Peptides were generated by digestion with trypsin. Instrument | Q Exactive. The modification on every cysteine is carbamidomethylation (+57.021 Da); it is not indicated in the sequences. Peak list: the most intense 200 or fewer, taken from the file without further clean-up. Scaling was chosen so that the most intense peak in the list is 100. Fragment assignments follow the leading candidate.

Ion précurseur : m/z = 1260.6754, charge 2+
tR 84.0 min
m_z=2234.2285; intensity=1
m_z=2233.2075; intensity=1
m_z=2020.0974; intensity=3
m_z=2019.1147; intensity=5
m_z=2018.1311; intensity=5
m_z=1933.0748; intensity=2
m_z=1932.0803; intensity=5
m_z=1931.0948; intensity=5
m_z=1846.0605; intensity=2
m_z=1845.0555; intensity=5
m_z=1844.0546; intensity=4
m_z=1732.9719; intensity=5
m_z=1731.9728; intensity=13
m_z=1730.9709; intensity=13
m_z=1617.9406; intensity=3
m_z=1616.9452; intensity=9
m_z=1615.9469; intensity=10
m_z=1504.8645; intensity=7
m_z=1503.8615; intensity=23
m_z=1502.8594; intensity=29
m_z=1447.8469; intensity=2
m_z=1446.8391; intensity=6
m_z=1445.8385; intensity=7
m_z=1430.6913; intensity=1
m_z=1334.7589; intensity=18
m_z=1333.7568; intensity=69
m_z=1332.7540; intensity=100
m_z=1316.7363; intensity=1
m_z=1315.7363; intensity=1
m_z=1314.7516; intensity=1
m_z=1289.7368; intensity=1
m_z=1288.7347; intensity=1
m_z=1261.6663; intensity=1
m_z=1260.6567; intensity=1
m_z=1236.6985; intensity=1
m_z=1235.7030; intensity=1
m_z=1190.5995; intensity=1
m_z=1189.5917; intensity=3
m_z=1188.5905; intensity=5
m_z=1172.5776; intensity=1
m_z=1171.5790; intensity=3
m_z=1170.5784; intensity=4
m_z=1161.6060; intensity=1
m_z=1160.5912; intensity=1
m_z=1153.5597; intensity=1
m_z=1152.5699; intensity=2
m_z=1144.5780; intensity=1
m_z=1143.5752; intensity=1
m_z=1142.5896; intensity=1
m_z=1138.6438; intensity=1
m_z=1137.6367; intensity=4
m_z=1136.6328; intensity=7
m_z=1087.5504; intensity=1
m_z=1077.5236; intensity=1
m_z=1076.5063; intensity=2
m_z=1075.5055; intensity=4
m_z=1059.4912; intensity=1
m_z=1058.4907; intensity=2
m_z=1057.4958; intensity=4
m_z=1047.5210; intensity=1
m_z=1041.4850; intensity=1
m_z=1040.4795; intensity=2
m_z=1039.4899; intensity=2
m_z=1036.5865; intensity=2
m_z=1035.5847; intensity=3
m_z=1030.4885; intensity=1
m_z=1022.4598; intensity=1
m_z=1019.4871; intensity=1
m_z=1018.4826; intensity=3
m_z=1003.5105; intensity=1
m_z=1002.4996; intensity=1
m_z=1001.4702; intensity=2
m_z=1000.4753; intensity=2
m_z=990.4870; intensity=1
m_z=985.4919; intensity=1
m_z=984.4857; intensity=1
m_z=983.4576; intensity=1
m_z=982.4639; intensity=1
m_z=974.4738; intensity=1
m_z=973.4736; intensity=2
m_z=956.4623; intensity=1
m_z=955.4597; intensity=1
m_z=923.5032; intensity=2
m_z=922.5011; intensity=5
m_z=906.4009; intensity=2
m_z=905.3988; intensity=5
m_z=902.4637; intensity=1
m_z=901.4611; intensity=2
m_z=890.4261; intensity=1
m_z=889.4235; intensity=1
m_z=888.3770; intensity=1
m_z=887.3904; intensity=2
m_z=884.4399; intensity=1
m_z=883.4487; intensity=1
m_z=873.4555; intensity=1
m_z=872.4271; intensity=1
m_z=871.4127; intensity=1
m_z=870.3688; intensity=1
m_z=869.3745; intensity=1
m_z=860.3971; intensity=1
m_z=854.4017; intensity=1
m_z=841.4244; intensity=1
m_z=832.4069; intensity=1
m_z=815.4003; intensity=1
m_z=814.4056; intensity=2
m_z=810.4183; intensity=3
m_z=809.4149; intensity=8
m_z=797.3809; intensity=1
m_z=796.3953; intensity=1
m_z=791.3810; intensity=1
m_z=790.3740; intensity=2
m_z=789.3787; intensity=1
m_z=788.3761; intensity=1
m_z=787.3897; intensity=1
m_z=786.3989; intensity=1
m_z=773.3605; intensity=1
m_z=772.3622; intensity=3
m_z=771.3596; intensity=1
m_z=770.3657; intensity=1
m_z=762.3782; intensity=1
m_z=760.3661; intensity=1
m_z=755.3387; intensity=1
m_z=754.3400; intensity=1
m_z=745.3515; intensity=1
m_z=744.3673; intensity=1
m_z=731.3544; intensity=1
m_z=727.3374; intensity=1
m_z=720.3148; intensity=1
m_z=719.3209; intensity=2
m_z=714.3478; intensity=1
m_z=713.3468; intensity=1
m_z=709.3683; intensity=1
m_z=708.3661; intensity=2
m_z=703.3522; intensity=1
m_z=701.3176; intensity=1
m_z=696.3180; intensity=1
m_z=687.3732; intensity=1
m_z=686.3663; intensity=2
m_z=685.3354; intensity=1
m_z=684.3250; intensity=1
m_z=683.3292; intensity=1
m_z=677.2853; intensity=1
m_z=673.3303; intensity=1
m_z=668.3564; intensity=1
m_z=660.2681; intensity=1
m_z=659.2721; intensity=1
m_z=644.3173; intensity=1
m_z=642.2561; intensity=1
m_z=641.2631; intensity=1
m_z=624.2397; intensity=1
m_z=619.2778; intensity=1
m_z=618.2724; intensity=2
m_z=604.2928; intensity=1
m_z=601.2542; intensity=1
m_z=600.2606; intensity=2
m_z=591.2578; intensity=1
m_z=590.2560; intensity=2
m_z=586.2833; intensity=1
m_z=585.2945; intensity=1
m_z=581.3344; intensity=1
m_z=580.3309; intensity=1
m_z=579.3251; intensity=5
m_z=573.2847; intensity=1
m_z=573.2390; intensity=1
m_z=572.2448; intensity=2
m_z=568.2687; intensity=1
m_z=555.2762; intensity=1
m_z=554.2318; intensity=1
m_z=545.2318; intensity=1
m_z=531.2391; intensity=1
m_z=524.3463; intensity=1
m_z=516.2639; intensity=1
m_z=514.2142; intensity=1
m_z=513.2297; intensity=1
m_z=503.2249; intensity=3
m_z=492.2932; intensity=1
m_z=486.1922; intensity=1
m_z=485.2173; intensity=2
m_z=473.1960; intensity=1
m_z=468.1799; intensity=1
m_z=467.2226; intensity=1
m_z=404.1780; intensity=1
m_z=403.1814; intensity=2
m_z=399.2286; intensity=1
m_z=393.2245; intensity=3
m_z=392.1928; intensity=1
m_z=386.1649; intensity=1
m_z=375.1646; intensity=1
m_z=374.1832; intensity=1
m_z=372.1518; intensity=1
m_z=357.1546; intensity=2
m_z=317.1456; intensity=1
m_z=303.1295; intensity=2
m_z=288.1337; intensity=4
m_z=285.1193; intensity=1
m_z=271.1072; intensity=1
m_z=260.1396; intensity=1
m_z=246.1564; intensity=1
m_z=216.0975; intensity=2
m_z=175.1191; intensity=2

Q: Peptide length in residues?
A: The peptide is 23 residues long.

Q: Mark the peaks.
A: y1 (175.1191) | y2 (246.1564) | y3 (393.2245) | y4 (492.2932) | y5 (579.3251) | y6 (708.3661) | y7 (809.4149) | y8 (922.5011) | y9 (1035.5847) | y10 (1136.6328) | y11 (1235.7030) | y12 (1332.7540) | y13 (1445.8385) | y14 (1502.8594) | y15 (1615.9469) | y16 (1730.9709) | y17 (1844.0546) | y18 (1931.0948) | y19 (2018.1311) | y21 (2233.2075) | b2 (288.1337) | b3 (375.1646) | b4 (503.2249) | b5 (590.2560) | b6 (677.2853) | b7 (790.3740) | b8 (905.3988) | b9 (1018.4826) | b10 (1075.5055) | b11 (1188.5905) | y12-H2O (1314.7516) | y12-NH3 (1315.7363) | b3-H2O (357.1546) | b4-H2O (485.2173) | b5-H2O (572.2448) | b7-H2O (772.3622) | b8-H2O (887.3904) | b8-NH3 (888.3770) | b9-H2O (1000.4753) | b10-H2O (1057.4958) | b11-H2O (1170.5784) | a2 (260.1396) | a7 (762.3782) | a9 (990.4870) | a10 (1047.5210) | a11 (1160.5912) | precursor 2+ (1260.6567) | internal SQ (216.0975) | internal SQS-H2O (285.1193) | internal SQS (303.1295) | internal TSQ (317.1456) | internal LDLG (399.2286) | internal SSLD (403.1814) | internal TSQS (404.1780) | internal PVTLI (524.3463) | b5-H2O M+1 (573.2390) | y5 M+1 (580.3309) | y5 M+2 (581.3344) | b5 M+1 (591.2578) | y6 M+1 (709.3683) | b7-H2O M+1 (773.3605) | b7 M+1 (791.3810) | y7 M+1 (810.4183) | b8 M+1 (906.4009) | y8 M+1 (923.5032) | b9-H2O M+1 (1001.4702) | b9 M+1 (1019.4871) | y9 M+1 (1036.5865) | b10-H2O M+1 (1058.4907) | b10-H2O M+2 (1059.4912) | b10 M+1 (1076.5063) | b10 M+2 (1077.5236) | y10 M+1 (1137.6367) | y10 M+2 (1138.6438) | a11 M+1 (1161.6060) | b11-H2O M+1 (1171.5790) | b11-H2O M+2 (1172.5776) | b11 M+1 (1189.5917) | b11 M+2 (1190.5995) | y11 M+1 (1236.6985) | y12-NH3 M+1 (1316.7363) | y12 M+1 (1333.7568) | y12 M+2 (1334.7589) | y13 M+1 (1446.8391) | y13 M+2 (1447.8469) | y14 M+1 (1503.8615) | y14 M+2 (1504.8645) | y15 M+1 (1616.9452) | y15 M+2 (1617.9406) | y16 M+1 (1731.9728) | y16 M+2 (1732.9719) | y17 M+1 (1845.0555) | y17 M+2 (1846.0605) | y18 M+1 (1932.0803) | y18 M+2 (1933.0748) | y19 M+1 (2019.1147) | y19 M+2 (2020.0974) | y21 M+1 (2234.2285)

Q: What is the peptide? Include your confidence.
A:
1) WTSQSSLDLGIPVTLITESVFAR (prob. 98%)